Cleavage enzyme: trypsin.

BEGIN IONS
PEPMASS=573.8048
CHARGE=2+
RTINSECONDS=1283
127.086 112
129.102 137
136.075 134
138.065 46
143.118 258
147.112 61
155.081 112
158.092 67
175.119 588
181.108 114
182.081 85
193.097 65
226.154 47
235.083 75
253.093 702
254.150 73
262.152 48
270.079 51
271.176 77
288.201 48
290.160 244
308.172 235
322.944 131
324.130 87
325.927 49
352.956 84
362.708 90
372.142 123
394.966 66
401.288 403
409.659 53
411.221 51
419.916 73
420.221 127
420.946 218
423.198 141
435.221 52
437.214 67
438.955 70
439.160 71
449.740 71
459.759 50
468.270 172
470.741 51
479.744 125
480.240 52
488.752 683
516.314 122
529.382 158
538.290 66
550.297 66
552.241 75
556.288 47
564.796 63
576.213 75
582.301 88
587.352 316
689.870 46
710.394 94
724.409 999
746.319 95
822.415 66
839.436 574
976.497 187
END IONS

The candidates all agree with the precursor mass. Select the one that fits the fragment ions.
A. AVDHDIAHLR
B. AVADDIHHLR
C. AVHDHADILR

Result: C, AVHDHADILR. The b and y ions that match come to 8 for A, 5 for B and 15 for C.

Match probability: 0.99
Explained peaks:
  143.12 a2
  158.09 y1-NH3
  175.12 y1
  253.09 HD internal
  271.18 y2-NH3
  288.20 y2
  290.16 b3-H2O
  308.17 b3
  324.13 DHA internal
  362.71 y6 2+
  401.29 y3
  411.22 y7-H2O 2+
  420.22 y7 2+
  423.20 b4
  437.21 HADI internal
  439.16 DHAD internal
  479.74 y8-H2O 2+
  480.24 y8-NH3 2+
  488.75 y8 2+
  516.31 y4
  538.29 y9 2+
  564.80 p-H2O 2+
  587.35 y5
  724.41 y6
  746.32 b7
  822.42 y7-NH3
  839.44 y7
  976.50 y8